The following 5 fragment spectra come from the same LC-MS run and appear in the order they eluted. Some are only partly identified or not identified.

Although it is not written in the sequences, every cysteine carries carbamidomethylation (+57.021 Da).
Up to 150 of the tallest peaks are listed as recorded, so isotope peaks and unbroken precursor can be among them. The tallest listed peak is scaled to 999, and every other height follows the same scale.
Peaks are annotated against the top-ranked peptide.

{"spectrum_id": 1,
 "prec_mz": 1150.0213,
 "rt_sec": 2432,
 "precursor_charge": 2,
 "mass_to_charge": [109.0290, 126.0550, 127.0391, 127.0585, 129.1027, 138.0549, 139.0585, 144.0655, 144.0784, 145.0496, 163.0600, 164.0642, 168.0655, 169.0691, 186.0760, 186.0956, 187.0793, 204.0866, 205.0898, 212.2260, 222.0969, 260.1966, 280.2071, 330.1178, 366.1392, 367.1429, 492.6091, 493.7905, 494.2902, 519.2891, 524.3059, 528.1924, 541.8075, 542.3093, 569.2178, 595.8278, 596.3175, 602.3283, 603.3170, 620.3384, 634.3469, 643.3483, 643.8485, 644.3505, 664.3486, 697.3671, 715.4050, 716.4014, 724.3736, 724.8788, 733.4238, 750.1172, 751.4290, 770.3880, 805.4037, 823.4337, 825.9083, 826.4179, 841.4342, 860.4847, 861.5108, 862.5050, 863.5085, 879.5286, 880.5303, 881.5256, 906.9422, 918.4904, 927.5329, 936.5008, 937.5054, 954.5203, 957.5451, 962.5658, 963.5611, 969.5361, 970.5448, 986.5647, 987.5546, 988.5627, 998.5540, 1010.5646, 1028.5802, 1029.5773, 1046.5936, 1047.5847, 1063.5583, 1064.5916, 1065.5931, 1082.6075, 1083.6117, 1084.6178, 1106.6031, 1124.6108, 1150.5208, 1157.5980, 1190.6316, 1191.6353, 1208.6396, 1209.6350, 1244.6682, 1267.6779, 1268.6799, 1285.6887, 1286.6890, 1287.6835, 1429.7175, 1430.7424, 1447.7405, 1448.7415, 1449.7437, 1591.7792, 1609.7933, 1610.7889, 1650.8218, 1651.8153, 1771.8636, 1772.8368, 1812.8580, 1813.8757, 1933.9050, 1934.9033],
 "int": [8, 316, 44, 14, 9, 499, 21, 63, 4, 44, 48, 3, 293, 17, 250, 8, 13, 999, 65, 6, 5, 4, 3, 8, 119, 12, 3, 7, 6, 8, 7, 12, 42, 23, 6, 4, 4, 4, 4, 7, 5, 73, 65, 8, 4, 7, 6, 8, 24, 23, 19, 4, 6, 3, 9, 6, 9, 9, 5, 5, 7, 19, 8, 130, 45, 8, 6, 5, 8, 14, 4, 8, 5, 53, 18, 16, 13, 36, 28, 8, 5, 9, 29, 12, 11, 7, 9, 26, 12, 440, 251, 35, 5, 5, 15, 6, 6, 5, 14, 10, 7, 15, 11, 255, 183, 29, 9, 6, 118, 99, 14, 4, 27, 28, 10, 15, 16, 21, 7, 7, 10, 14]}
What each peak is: no assignments
Leading candidate: no confident match

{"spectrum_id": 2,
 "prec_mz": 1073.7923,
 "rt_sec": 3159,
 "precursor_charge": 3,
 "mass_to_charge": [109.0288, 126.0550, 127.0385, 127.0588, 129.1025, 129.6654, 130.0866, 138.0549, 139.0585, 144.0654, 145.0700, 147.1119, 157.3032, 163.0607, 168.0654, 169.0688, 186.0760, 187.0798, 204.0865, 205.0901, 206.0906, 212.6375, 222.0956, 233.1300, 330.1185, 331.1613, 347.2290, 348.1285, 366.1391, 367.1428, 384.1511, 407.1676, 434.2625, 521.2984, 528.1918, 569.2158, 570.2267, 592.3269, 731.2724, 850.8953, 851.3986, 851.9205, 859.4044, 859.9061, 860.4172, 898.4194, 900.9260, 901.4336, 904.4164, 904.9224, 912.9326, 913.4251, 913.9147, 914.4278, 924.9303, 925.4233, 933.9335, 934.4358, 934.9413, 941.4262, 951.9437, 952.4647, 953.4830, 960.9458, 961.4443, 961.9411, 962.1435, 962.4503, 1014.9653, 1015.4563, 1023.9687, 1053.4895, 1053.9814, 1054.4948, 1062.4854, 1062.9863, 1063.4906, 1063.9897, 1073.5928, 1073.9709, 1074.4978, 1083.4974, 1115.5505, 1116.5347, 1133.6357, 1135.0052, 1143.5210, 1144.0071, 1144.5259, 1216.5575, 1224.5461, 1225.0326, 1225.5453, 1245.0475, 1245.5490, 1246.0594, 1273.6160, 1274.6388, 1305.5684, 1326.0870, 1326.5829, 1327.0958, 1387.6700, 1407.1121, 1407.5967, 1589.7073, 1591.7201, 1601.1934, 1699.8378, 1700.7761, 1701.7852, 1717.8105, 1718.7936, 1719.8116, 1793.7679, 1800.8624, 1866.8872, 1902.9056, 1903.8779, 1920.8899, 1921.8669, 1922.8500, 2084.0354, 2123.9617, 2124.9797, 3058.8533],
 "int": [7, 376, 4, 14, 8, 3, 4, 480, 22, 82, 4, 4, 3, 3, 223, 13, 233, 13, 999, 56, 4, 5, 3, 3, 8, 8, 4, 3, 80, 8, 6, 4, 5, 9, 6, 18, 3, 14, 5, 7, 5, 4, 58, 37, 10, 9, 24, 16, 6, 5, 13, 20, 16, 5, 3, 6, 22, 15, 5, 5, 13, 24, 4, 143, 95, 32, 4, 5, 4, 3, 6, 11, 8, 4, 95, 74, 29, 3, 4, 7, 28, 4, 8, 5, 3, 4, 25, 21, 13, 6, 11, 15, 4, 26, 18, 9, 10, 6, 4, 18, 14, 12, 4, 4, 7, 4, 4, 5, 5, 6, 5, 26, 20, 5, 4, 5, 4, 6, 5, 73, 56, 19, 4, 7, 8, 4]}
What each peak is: no assignments
Leading candidate: no peptide assigned

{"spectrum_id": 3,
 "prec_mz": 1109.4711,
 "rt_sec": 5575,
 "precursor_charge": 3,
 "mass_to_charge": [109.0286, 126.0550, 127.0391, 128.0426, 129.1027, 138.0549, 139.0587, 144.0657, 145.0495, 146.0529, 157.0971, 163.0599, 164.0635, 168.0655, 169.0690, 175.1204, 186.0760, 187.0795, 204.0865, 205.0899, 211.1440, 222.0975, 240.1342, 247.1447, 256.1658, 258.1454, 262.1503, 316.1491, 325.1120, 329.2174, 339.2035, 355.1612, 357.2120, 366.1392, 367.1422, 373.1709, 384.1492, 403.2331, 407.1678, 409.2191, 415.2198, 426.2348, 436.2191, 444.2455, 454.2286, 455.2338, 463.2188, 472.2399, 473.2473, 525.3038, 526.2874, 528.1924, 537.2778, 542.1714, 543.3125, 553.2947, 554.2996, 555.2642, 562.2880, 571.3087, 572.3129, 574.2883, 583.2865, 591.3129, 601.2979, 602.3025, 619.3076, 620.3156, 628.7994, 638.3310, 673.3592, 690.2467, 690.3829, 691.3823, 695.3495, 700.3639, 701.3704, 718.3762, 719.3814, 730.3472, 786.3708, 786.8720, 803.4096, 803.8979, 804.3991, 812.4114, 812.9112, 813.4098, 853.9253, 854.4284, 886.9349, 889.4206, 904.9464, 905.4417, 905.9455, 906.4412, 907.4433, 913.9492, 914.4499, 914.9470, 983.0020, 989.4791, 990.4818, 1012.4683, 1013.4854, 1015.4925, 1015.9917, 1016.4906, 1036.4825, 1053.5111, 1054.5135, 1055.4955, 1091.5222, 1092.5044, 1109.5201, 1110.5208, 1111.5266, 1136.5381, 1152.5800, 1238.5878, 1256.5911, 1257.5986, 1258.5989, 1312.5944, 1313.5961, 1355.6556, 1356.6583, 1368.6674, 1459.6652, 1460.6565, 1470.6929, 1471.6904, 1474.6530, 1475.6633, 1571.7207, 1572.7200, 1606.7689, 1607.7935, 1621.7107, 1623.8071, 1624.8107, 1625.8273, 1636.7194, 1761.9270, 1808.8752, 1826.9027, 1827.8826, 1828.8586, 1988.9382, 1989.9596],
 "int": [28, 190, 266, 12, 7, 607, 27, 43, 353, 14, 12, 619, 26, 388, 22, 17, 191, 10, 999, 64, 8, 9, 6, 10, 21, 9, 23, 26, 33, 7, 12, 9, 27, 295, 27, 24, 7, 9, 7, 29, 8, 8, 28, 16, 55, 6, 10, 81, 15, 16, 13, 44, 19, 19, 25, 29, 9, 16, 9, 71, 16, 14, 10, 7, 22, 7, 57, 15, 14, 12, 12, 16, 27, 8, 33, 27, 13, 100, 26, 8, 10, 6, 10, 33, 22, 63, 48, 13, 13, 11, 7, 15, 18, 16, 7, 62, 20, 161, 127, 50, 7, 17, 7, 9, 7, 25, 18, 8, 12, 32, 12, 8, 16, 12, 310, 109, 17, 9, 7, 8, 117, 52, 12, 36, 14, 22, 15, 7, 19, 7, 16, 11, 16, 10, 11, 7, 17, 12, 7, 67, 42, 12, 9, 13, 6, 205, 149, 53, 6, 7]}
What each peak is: y1 175.1204 | y2 262.1503 | y3 409.2191 | y4 537.2778 | y5 638.3310 | y6 695.3495 | y8 906.4412 | y9 1053.5111 | b2 157.0971 | b3 256.1658 | b4 357.2120 | b5 472.2399 | b6 571.3087 | b7 718.3762 | y8-NH3 889.4206 | y9-NH3 1036.4825 | b4-H2O 339.2035 | b5-H2O 454.2286 | b6-H2O 553.2947 | b7-H2O 700.3639 | a4 329.2174 | a5 444.2455 | a6 543.3125 | a7 690.3829 | ox HexNAc fragment 138.0549 | ox HexNAc fragment 144.0657 | ox HexNAc-2H2O 168.0655 | ox HexNAc-H2O 186.0760 | ox HexNAc 204.0865 | ox HexHexNAc 366.1392 | ox Hex2HexNAc 528.1924 | Y0(2+) 812.4114 | Y1(2+) 913.9492 | Y2(2+) 1015.4925 | Y0 1623.8071 | Y1 1826.9027 | GVT-H2O internal 240.1342 | VF internal 247.1447 | GVT internal 258.1454 | VTD internal 316.1491 | GVTD internal 373.1709 | VTDV internal 415.2198 | TDVF internal 463.2188 | ox HexNAc fragment isotope 139.0587 | ox HexNAc-2H2O isotope 169.0690 | ox HexNAc-H2O isotope 187.0795 | ox HexNAc isotope 205.0899 | ox HexHexNAc isotope 367.1422 | b5-H2O isotope 455.2338 | b5 isotope 473.2473 | b6-H2O isotope 554.2996 | b6 isotope 572.3129 | a7 isotope 691.3823 | b7-H2O isotope 701.3704 | b7 isotope 719.3814 | Y0(2+) isotope 812.9112 | Y0(2+) 2nd isotope 813.4098 | y8 isotope 907.4433 | Y1(2+) isotope 914.4499 | Y1(2+) 2nd isotope 914.9470 | Y2(2+) isotope 1015.9917 | Y2(2+) 2nd isotope 1016.4906 | y9 isotope 1054.5135 | Y0 isotope 1624.8107 | Y0 2nd isotope 1625.8273
Leading candidate: VGVTDVFPN[Glycan:HexNAc2Hex8]GTQFSR, 0.90
Order not fixed by the main ion series: V1-G2, P8-N9

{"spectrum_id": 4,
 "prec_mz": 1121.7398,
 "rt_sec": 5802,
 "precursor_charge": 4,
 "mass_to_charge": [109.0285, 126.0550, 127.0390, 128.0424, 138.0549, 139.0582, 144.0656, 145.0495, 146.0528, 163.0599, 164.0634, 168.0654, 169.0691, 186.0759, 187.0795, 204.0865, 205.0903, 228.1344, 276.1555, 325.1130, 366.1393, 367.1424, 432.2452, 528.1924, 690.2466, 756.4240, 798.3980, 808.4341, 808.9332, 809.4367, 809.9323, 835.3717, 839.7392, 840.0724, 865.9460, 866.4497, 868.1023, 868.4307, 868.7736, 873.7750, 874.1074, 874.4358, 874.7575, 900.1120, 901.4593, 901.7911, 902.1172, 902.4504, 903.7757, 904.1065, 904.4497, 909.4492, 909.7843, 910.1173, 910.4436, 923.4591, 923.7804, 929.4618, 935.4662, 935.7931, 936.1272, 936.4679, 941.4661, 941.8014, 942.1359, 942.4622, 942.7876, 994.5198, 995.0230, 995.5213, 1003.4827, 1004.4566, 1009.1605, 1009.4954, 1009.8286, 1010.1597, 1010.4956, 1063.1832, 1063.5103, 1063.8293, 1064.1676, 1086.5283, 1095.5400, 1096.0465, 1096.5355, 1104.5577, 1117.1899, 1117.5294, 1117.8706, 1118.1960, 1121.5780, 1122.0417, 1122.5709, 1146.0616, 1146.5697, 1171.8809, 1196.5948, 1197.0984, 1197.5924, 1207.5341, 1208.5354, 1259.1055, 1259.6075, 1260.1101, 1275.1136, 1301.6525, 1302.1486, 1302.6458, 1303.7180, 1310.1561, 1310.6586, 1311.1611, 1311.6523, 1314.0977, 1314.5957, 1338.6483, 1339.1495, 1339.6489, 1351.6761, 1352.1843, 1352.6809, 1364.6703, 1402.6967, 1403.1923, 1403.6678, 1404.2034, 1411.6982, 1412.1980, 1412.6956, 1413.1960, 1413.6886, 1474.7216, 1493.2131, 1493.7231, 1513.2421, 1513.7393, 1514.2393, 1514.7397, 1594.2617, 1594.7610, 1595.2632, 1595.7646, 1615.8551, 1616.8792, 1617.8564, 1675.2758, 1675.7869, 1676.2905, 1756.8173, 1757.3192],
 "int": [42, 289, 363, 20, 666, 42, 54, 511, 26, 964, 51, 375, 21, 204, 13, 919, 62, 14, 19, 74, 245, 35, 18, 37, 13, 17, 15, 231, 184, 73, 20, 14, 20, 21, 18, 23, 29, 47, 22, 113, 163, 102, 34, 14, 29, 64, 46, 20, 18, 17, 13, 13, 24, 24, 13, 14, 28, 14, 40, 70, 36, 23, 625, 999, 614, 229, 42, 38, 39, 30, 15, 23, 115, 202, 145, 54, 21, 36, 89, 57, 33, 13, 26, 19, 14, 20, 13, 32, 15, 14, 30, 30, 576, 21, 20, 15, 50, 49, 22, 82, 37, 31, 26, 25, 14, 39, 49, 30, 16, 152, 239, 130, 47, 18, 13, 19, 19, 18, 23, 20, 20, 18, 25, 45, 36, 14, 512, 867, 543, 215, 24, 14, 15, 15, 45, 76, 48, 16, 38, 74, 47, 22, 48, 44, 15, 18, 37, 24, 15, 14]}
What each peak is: y2 276.1555 | y4 432.2452 | y7 756.4240 | y11 1303.7180 | y14 1615.8551 | y14(2+) 808.4341 | y15(2+) 865.9460 | y17(2+) 994.5198 | y19(2+) 1095.5400 | y20(2+) 1146.0616 | y21(2+) 1196.5948 | b2 228.1344 | b9 1004.4566 | y19-H2O(2+) 1086.5283 | ox HexNAc fragment 138.0549 | ox HexNAc fragment 144.0656 | ox HexNAc-2H2O 168.0654 | ox HexNAc-H2O 186.0759 | ox HexNAc 204.0865 | ox HexHexNAc 366.1393 | ox Hex2HexNAc 528.1924 | Y0(3+) 873.7750 | Y1(3+) 941.4661 | Y2(3+) 1009.1605 | Y3(3+) 1063.1832 | Y4(3+) 1117.1899 | Y0(2+) 1310.1561 | Y1(2+) 1411.6982 | Y2(2+) 1513.2421 | Y3(2+) 1594.2617 | Y4(2+) 1675.2758 | ox HexNAc fragment isotope 139.0582 | ox HexNAc-2H2O isotope 169.0691 | ox HexNAc-H2O isotope 187.0795 | ox HexNAc isotope 205.0903 | ox HexHexNAc isotope 367.1424 | y14(2+) isotope 808.9332 | y14(2+) 2nd isotope 809.4367 | y14(2+) 3rd isotope 809.9323 | y15(2+) isotope 866.4497 | Y0(3+) isotope 874.1074 | Y0(3+) 2nd isotope 874.4358 | Y1(3+) isotope 941.8014 | Y1(3+) 2nd isotope 942.1359 | Y1(3+) 3rd isotope 942.4622 | y17(2+) isotope 995.0230 | y17(2+) 2nd isotope 995.5213 | Y2(3+) isotope 1009.4954 | Y2(3+) 2nd isotope 1009.8286 | Y2(3+) 3rd isotope 1010.1597 | Y3(3+) isotope 1063.5103 | y19(2+) isotope 1096.0465 | Y4(3+) isotope 1117.5294 | Y4(3+) 2nd isotope 1117.8706 | Y4(3+) 3rd isotope 1118.1960 | y20(2+) isotope 1146.5697 | y21(2+) isotope 1197.0984 | y21(2+) 2nd isotope 1197.5924 | Y0(2+) isotope 1310.6586 | Y0(2+) 2nd isotope 1311.1611 | Y0(2+) 3rd isotope 1311.6523 | Y1(2+) isotope 1412.1980 | Y1(2+) 2nd isotope 1412.6956 | Y1(2+) 3rd isotope 1413.1960 | Y2(2+) isotope 1513.7393 | Y2(2+) 2nd isotope 1514.2393 | Y2(2+) 3rd isotope 1514.7397 | Y3(2+) isotope 1594.7610 | Y3(2+) 2nd isotope 1595.2632 | Y3(2+) 3rd isotope 1595.7646 | Y4(2+) isotope 1675.7869 | Y4(2+) 2nd isotope 1676.2905
Leading candidate: IN[Glycan:HexNAc2Hex9]TTSDEKDPTNPFRFPNIGVEK, 0.90
Order not fixed by the main ion series: I1-N2, S5-D6, E7-K8, P10-N12, P13-F16, P17-I19, G20-V21, E22-K23

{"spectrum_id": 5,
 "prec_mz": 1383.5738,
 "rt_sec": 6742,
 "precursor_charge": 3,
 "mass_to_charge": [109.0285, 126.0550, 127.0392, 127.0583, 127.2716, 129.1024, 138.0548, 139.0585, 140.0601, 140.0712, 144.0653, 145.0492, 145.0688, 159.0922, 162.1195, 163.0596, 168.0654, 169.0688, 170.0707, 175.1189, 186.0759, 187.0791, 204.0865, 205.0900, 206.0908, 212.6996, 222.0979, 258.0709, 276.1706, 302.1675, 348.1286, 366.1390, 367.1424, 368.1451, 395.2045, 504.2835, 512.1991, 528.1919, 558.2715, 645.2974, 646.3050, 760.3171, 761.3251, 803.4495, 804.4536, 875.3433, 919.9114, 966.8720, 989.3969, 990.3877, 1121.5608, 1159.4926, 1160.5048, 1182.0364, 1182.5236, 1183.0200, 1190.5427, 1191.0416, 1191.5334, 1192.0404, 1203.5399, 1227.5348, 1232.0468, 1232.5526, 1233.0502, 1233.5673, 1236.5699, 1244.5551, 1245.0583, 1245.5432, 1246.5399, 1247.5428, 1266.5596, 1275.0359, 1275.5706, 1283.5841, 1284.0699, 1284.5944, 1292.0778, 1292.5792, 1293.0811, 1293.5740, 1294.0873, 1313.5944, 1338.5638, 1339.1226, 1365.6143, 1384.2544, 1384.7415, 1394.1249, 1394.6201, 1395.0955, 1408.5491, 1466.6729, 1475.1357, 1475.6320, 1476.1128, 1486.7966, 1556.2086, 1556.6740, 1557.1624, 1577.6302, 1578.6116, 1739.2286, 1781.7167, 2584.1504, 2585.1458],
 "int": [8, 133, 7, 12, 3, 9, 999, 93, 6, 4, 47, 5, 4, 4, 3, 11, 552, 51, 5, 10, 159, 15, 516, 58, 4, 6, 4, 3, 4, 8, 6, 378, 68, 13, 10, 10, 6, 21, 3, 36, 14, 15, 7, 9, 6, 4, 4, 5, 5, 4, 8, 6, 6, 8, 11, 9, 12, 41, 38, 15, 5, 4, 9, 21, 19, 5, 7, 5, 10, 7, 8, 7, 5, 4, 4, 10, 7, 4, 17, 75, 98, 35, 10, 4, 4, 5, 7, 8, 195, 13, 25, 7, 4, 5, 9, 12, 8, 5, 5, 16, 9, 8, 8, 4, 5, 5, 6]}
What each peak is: y3 395.2045 | y5 645.2974 | y6 760.3171 | b4 504.2835 | ox HexNAc fragment 138.0548 | ox HexNAc fragment 144.0653 | ox HexNAc-2H2O 168.0654 | ox HexNAc-H2O 186.0759 | ox HexNAc 204.0865 | ox HexHexNAc 366.1390 | ox Hex2HexNAc 528.1919 | Y0(2+) 1190.5427 | Y1(2+) 1292.0778 | ox HexNAc fragment isotope 139.0585 | ox HexNAc fragment 2nd isotope 140.0601 | ox HexNAc fragment isotope 145.0688 | ox HexNAc-2H2O isotope 169.0688 | ox HexNAc-2H2O 2nd isotope 170.0707 | ox HexNAc-H2O isotope 187.0791 | ox HexNAc isotope 205.0900 | ox HexNAc 2nd isotope 206.0908 | ox HexHexNAc isotope 367.1424 | ox HexHexNAc 2nd isotope 368.1451 | y5 isotope 646.3050 | y6 isotope 761.3251
Leading candidate: FKLDWLGNCSGLNDDSYGYR with an N-glycan of about 1769 Da, composition not settled, 0.90

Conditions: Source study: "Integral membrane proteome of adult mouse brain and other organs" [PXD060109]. The biological material was derived from Mus musculus. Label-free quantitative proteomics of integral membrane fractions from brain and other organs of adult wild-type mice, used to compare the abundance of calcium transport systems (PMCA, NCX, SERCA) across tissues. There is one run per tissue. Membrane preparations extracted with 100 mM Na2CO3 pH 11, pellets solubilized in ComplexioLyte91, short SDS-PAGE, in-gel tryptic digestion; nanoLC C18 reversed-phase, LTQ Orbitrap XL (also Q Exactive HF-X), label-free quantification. Sample details: genotype: wild type; material: kidney; extract: integral membrane fraction (carbonate-extracted); time: adult. Digest: trypsin.